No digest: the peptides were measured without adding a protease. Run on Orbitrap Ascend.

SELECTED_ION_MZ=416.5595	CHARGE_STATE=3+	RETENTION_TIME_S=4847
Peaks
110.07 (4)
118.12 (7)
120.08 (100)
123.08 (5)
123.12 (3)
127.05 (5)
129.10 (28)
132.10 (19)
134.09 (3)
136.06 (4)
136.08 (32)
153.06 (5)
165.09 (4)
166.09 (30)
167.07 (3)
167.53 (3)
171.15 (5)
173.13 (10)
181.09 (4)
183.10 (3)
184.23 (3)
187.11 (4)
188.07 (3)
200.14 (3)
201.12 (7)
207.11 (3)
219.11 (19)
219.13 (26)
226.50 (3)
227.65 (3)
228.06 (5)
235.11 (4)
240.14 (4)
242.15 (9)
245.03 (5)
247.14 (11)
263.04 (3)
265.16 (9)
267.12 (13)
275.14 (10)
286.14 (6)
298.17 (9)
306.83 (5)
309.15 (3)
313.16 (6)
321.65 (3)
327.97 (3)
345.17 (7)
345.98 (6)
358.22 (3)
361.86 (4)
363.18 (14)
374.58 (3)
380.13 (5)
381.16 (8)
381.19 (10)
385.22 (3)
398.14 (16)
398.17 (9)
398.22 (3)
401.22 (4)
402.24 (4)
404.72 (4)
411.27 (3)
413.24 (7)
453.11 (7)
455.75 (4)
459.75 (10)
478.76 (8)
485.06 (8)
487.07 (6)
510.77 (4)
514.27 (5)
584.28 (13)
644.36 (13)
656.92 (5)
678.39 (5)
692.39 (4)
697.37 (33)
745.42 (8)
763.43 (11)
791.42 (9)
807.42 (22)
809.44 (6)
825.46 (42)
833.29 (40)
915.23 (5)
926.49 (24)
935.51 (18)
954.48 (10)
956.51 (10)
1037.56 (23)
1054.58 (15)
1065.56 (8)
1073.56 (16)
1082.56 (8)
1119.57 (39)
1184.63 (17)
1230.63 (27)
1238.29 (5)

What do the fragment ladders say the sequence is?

The precursor at m/z 416.5595, charge 3+, has a neutral mass of 1246.657 Da.

y series from the C-terminal end, starting value H2O + H+ (19.018):
y1 166.09: +147.07 = F
y2 313.16: +147.07 = F
y4 584.28: +271.12 = maybe D + R; order not shown
y5 697.37: +113.09 = L/I
y6 825.46: +128.09 = K
y7 956.51: +131.05 = M
y8 1119.57: +163.06 = Y
Beyond the last y ion, up to the whole peptide (MH+): 128.09 = K

Combined: KYMKL[271.12 Da]FF. These steps give only the mass of each gap. L stands for leucine or isoleucine, which have the same mass.

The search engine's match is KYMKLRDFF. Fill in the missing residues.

- RD: calculated 271.128, observed 271.12
Calculated mass 1246.653 Da; observed 1246.657 Da.

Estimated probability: 99%
Ions assigned: 166.09 y1, 313.16 y2, 584.28 y4, 697.37 y5, 825.46 y6, 413.24 y6²⁺, 956.51 y7, 478.76 y7²⁺, 1119.57 y8, 935.51 b7, 404.72 y6-NH3²⁺, 275.14 b2-NH3, 402.24 b6-NH3²⁺, 459.75 b7-NH3²⁺, 1065.56 b8-NH3, 385.22 int. LRD, 120.08 immonium F, 136.08 immonium Y